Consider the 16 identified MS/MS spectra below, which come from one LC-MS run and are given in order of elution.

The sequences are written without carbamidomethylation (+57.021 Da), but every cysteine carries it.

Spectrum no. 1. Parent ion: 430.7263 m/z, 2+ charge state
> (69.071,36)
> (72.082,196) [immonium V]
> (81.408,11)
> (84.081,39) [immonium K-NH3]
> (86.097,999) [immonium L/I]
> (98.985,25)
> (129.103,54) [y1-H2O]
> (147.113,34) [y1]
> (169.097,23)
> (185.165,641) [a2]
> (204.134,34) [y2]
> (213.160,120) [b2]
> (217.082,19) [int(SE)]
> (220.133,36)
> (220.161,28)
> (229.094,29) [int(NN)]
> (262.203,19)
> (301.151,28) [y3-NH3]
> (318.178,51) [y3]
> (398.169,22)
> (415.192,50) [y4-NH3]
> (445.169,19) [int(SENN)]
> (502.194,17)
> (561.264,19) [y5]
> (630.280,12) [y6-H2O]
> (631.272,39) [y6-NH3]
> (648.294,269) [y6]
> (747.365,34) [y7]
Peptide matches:
* IVSENNGK: 99%
Precursor mass error: -2.2 ppm | Share of listed intensity explained: 93% | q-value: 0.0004 | Measured neutral mass: 859.438 Da | Order taken from the database: E4-N5

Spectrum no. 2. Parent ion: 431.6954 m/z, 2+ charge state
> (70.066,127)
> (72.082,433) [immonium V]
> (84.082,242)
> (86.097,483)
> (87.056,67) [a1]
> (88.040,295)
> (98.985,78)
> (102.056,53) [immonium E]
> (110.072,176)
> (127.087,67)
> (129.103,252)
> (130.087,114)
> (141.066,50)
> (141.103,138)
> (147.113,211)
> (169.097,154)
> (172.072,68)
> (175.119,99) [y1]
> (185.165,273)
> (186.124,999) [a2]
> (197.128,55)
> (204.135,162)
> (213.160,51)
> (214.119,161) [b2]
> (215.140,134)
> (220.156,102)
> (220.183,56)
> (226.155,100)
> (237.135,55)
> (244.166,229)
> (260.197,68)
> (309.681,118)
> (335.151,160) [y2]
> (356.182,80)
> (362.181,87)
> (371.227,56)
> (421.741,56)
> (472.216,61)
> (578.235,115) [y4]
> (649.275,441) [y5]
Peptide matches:
* NVANECR: 98%
Precursor mass error: -0.1 ppm | Share of listed intensity explained: 38% | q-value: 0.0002 | Measured neutral mass: 861.376 Da | Order taken from the database: N1-V2, N4-E5

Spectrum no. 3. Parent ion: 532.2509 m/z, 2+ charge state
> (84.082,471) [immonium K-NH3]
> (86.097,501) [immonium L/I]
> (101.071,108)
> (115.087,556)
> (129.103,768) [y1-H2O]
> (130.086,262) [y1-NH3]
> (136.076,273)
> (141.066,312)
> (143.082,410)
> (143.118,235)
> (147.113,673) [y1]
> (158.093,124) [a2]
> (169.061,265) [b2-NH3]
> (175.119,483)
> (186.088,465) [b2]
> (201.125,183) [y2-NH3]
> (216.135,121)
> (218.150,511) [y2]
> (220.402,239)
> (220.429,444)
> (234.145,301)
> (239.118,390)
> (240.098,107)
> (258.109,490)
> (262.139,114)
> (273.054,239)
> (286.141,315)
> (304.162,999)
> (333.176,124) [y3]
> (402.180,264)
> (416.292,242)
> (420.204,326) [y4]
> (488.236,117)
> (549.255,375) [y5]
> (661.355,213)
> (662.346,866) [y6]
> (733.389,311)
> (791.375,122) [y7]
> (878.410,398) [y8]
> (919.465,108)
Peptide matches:
* ANSELESDAK: 99%
Precursor mass error: +4.1 ppm | Share of listed intensity explained: 47% | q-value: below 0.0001 | Measured neutral mass: 1062.487 Da | Order taken from the database: A1-N2

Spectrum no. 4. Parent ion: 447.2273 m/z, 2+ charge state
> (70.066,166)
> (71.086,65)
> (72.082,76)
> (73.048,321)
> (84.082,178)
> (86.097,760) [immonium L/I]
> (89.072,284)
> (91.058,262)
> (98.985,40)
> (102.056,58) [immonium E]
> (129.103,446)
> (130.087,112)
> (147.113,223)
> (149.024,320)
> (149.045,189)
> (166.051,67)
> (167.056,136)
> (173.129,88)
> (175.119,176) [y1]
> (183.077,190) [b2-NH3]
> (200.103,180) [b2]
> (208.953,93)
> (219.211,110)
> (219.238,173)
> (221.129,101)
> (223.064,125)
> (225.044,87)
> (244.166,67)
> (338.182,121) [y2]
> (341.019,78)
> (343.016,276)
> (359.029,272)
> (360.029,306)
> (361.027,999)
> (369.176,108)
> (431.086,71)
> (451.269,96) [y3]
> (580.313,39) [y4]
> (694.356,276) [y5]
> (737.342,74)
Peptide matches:
* AQNEIYR: 99%
Precursor mass error: -0.3 ppm | Share of listed intensity explained: 24% | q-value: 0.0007 | Measured neutral mass: 892.440 Da | Order taken from the database: A1-Q2

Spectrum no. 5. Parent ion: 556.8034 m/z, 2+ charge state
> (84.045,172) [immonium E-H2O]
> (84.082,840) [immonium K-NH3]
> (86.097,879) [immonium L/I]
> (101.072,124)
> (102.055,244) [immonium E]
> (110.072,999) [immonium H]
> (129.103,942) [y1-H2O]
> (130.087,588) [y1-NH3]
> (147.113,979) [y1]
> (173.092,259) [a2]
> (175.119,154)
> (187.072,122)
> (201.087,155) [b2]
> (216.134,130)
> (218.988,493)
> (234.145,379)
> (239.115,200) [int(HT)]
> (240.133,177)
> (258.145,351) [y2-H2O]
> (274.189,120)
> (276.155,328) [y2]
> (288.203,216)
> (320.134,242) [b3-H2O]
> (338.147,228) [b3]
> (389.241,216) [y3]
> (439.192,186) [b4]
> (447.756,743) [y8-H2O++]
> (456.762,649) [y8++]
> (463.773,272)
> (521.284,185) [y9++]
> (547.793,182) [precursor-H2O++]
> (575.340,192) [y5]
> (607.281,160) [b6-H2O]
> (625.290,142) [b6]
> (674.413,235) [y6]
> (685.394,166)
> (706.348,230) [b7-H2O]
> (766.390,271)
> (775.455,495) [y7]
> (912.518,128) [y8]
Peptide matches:
* AEHTVSVLEK: 99%
Precursor mass error: +4.4 ppm | Share of listed intensity explained: 81% | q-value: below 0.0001 | Measured neutral mass: 1111.592 Da | Order taken from the database: none

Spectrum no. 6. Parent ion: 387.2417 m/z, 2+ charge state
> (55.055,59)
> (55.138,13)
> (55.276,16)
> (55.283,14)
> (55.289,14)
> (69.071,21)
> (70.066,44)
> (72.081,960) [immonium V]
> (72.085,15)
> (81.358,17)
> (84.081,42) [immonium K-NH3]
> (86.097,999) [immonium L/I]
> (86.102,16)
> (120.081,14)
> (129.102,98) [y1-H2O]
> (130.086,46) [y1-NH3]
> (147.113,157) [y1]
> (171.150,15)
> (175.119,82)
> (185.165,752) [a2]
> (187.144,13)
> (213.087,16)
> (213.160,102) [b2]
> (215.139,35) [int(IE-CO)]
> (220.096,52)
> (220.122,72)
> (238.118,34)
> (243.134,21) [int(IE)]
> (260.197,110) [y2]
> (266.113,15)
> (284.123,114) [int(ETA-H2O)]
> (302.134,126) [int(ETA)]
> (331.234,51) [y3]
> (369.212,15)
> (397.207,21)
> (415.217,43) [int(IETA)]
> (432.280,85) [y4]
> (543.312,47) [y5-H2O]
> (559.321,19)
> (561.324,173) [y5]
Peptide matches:
* VIETAIK: 99%
Precursor mass error: -0.8 ppm | Share of listed intensity explained: 87% | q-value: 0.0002 | Measured neutral mass: 772.469 Da | Order taken from the database: V1-I2

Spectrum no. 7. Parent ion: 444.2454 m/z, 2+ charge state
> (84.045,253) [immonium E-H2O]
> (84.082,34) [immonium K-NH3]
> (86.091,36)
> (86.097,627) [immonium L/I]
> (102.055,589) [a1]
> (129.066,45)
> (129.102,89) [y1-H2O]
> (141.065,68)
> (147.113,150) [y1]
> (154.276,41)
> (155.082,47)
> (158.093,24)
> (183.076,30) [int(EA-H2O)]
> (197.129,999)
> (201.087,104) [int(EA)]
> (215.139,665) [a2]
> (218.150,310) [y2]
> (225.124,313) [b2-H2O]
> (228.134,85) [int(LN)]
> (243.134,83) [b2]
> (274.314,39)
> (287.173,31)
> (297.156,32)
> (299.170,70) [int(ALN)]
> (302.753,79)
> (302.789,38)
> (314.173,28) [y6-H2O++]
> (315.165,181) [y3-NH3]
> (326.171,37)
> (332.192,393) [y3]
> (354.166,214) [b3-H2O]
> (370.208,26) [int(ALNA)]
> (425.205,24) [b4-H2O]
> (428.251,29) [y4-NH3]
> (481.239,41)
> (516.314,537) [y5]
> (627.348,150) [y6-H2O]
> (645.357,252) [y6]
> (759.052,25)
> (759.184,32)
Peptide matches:
* ELEALNAK: 99%
Precursor mass error: +0.3 ppm | Share of listed intensity explained: 76% | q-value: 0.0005 | Measured neutral mass: 886.476 Da | Order taken from the database: E1-L2, A4-L5

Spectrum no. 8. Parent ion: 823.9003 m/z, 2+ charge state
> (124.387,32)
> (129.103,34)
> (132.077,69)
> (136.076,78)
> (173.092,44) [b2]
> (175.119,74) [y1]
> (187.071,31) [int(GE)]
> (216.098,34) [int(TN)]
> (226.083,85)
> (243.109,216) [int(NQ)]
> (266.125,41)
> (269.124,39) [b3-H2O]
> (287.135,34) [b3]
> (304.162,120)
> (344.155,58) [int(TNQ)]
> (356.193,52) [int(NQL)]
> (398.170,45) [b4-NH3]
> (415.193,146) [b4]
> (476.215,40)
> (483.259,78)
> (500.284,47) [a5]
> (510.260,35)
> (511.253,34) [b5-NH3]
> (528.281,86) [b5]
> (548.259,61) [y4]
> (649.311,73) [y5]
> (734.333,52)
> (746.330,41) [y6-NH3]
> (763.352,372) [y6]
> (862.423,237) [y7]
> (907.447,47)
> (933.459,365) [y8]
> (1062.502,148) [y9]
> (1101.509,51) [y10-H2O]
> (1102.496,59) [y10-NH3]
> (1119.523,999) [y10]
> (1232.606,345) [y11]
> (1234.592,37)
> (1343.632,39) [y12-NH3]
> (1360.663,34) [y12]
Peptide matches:
* ATNQLGEAVNTCNVR: 99%
Precursor mass error: +1.1 ppm | Share of listed intensity explained: 83% | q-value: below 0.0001 | Measured neutral mass: 1645.786 Da | Order taken from the database: A1-T2, C12-V14

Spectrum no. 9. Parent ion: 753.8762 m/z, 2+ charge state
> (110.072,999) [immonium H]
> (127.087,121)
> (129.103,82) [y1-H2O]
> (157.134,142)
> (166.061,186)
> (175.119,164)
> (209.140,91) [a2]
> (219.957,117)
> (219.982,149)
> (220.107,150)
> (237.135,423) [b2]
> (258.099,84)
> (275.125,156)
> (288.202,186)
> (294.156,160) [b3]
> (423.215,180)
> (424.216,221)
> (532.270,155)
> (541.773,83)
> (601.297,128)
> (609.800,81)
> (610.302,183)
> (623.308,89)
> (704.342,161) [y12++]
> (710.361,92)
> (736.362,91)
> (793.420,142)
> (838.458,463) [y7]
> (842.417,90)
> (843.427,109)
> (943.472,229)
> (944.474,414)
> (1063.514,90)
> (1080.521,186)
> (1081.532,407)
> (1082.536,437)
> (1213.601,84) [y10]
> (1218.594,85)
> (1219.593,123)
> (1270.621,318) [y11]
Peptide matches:
* VHGPYDPARFYGK: 90%
Precursor mass error: -2.5 ppm | Share of listed intensity explained: 35% | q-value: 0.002 | Measured neutral mass: 1505.738 Da | Order taken from the database: P4-D6, P7-K13

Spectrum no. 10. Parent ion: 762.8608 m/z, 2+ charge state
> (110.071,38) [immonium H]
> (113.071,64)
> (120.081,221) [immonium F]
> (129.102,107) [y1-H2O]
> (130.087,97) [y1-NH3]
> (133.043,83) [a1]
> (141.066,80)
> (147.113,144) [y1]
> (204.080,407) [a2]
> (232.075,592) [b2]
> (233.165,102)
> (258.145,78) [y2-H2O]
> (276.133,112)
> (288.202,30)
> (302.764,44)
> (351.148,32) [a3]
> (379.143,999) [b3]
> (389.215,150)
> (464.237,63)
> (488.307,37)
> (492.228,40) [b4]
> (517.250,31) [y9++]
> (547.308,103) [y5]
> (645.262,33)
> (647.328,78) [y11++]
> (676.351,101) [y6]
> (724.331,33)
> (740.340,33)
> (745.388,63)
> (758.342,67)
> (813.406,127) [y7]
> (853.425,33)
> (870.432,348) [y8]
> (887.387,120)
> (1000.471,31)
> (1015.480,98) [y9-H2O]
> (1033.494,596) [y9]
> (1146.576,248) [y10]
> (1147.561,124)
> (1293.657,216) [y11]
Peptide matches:
* CAFIYGHEGTLEK: 99%
Precursor mass error: -0.5 ppm | Share of listed intensity explained: 80% | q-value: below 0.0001 | Measured neutral mass: 1523.707 Da | Order taken from the database: C1-A2, G9-E12

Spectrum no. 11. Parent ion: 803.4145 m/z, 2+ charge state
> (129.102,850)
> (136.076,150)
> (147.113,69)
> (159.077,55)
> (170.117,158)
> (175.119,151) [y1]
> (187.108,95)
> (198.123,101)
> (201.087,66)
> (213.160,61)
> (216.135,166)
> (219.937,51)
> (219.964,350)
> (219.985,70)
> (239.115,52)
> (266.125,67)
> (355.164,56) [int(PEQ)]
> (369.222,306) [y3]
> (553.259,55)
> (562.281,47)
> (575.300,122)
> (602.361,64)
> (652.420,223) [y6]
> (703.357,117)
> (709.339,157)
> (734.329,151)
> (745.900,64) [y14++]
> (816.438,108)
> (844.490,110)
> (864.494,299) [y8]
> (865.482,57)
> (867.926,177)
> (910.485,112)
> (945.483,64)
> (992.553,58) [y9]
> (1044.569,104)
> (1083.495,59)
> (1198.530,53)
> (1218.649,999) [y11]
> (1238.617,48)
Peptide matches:
* DGSKPEQPDLGIPPR: 99%
Precursor mass error: -0.9 ppm | Share of listed intensity explained: 35% | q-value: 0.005 | Measured neutral mass: 1604.814 Da | Order taken from the database: G2-K4, P5-E6, P8-D9, L10-I12

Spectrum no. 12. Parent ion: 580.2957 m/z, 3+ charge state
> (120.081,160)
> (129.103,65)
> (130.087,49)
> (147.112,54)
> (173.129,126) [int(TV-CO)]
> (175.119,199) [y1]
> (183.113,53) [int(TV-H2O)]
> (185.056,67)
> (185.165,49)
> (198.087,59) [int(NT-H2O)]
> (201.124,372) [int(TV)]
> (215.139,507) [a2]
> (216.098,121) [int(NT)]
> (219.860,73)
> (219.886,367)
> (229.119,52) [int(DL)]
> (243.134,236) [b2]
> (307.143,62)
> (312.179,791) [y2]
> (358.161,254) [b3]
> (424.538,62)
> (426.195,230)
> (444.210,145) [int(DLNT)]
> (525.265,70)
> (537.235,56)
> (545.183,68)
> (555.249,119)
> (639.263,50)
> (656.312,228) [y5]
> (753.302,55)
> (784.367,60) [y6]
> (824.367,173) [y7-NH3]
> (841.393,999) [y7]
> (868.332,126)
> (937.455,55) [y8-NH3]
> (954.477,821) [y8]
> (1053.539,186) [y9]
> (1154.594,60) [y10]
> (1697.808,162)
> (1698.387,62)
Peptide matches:
* IEDLNTVLGQTQDHR: 99%
Precursor mass error: +0.4 ppm | Share of listed intensity explained: 73% | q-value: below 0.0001 | Measured neutral mass: 1737.865 Da | Order taken from the database: I1-E2, L4-N5, T11-D13

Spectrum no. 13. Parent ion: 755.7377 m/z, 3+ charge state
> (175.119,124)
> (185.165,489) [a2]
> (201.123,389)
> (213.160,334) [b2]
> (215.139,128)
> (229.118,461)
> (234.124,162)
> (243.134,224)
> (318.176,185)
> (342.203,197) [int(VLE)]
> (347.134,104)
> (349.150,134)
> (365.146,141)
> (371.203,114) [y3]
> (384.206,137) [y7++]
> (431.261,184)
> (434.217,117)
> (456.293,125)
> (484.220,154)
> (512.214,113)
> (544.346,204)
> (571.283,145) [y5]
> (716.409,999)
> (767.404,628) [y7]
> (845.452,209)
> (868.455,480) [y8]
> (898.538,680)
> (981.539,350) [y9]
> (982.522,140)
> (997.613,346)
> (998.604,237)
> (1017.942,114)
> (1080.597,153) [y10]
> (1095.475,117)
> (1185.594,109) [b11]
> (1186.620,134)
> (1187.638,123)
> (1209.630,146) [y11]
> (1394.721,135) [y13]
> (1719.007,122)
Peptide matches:
* LVLESESLGQEVITPVAESHK: 90%
Precursor mass error: +0.6 ppm | Share of listed intensity explained: 36% | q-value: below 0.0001 | Measured neutral mass: 2264.191 Da | Order taken from the database: L1-V2, L3-L8, G9-Q10, P15-V16, A17-E18, S19-K21
Likely also present: YSNFVGSPILLNGK, charge 2, m/z 754.91; its peaks: 318.176 y3, 365.146 b3, 431.261 y4, 512.214 b4, 544.346 y5, 898.538 y9

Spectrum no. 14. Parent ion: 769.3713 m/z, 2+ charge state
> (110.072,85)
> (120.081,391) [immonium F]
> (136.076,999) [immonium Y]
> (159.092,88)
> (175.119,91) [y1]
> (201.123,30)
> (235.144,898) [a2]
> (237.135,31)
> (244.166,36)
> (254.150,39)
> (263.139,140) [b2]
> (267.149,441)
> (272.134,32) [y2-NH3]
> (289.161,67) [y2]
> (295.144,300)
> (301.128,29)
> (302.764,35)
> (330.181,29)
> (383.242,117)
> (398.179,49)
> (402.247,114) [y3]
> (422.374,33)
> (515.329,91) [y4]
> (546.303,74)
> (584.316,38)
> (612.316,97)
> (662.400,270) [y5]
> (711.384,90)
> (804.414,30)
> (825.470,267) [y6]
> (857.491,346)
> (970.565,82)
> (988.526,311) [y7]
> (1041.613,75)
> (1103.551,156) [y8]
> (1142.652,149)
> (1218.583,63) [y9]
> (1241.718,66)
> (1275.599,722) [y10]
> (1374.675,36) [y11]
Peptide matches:
* YVGDDYYFIINR: 99%
Precursor mass error: +2.0 ppm | Share of listed intensity explained: 66% | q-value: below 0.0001 | Measured neutral mass: 1536.728 Da | Order taken from the database: none

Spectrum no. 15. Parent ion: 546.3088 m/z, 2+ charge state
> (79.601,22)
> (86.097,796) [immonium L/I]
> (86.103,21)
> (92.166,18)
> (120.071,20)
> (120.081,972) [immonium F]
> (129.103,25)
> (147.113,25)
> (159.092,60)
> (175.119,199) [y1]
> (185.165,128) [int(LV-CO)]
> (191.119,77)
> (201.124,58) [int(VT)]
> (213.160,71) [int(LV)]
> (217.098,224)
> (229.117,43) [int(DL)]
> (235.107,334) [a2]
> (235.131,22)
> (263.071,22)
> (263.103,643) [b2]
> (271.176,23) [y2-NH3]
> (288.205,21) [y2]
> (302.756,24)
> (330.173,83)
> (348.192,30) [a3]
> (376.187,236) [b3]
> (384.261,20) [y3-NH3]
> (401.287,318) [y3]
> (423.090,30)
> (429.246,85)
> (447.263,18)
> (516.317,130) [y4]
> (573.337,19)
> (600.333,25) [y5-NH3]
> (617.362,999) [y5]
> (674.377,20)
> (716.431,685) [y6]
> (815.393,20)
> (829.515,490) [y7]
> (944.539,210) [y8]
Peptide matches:
* FDLVTDLIR: 99%
Precursor mass error: +0.7 ppm | Share of listed intensity explained: 88% | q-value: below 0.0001 | Measured neutral mass: 1090.603 Da | Order taken from the database: none

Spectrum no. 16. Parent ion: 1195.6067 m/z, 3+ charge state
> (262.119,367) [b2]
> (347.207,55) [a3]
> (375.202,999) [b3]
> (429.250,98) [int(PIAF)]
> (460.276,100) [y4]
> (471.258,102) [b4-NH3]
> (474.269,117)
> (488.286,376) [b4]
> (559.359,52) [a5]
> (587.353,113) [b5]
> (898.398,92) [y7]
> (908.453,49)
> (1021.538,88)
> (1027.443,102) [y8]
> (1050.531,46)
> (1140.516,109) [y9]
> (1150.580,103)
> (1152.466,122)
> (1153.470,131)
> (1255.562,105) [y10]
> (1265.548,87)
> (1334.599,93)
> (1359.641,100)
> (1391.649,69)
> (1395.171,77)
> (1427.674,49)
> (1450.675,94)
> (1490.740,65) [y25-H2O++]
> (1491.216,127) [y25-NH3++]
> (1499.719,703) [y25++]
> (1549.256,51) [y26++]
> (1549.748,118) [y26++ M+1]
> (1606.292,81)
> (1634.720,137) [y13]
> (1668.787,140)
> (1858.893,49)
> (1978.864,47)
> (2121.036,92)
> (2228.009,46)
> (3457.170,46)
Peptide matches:
* NFILVPIAFVNEHIETLHELDIEYCDELAK: 90%
Precursor mass error: +2.1 ppm | Share of listed intensity explained: 69% | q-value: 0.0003 | Measured neutral mass: 3583.798 Da | Order taken from the database: N1-F2, P6-L17, H18-L20, Y24-D26, E27-K30

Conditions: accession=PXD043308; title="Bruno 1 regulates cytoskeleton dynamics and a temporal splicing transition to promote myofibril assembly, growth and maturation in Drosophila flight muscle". Derived from Drosophila melanogaster. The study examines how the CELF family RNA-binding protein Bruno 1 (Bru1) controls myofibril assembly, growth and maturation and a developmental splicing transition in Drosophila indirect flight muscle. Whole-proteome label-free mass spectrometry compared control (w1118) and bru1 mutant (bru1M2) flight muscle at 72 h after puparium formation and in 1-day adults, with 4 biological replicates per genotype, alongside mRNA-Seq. Dissected flight muscle (30 flies per sample) processed with iST kit (trypsin); peptides separated on 25 cm C18 nanoLC column, 100 min gradient; Q Exactive HF, data-dependent top-10 acquisition, label-free. Recorded for this sample: material: flight muscle. Proteins were digested with trypsin. MS2 spectra: HCD, acquired on Q Exactive HF.